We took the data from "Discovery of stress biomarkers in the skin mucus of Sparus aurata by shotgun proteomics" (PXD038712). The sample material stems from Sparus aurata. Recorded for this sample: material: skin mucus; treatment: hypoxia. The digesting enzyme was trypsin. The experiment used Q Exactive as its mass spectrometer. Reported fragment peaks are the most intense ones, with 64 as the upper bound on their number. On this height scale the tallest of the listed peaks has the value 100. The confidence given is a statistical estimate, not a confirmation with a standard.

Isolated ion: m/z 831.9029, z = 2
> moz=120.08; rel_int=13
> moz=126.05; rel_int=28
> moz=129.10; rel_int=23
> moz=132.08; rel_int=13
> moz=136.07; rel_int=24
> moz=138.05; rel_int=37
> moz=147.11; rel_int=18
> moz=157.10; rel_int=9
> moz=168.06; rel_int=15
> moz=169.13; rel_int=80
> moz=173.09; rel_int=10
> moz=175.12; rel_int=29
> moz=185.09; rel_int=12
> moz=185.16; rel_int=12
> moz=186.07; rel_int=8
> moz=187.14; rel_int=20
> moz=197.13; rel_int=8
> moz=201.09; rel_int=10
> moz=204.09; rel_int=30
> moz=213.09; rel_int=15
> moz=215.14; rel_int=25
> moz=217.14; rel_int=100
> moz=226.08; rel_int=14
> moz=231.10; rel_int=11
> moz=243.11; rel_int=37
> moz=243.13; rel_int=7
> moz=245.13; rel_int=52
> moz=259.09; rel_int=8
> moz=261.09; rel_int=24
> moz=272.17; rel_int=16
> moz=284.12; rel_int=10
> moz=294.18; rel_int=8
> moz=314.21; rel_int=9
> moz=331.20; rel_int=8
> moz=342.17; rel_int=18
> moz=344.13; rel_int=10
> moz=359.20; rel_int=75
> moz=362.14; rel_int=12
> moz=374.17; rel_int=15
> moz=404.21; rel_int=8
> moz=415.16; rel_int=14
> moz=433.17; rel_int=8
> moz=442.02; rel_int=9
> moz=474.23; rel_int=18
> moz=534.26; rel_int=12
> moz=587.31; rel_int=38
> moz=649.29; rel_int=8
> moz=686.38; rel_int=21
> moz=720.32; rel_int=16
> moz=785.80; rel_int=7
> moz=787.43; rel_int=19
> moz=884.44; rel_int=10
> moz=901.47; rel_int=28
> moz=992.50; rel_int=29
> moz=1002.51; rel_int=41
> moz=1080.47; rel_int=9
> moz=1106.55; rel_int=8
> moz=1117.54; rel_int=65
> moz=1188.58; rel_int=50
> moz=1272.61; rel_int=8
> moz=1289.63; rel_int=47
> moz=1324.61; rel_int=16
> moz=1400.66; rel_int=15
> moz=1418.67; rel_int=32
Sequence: IMETADTNTVIDSPR [confident, 99%]
Modifications: none; Formula: C68H115N19O27S; Error: -1.1 ppm; Share of listed intensity explained: 57%; Bond coverage: 13 of 14; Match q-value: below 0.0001; Observed mass: 1661.791 Da
Fragment ions:
175.12 → y(1)
272.17 → y(2)
359.20 → y(3)
474.23 → y(4)
587.31 → y(5)
686.38 → y(6)
787.43 → y(7)
901.47 → y(8)
1002.51 → y(9)
1117.54 → y(10)
1188.58 → y(11)
1289.63 → y(12)
1418.67 → y(13)
245.13 → b(2)
374.17 → b(3)
342.17 → y(3)-17
884.44 → y(8)-17
1400.66 → y(13)-18
217.14 → a(2)
157.10 → internal-SP-28
173.09 → internal-TA
185.09 → internal-SP
213.09 → internal-ET-18
231.10 → internal-ET
261.09 → internal-ME
314.21 → internal-TVI
344.13 → internal-MET-18
362.14 → internal-MET
433.17 → internal-META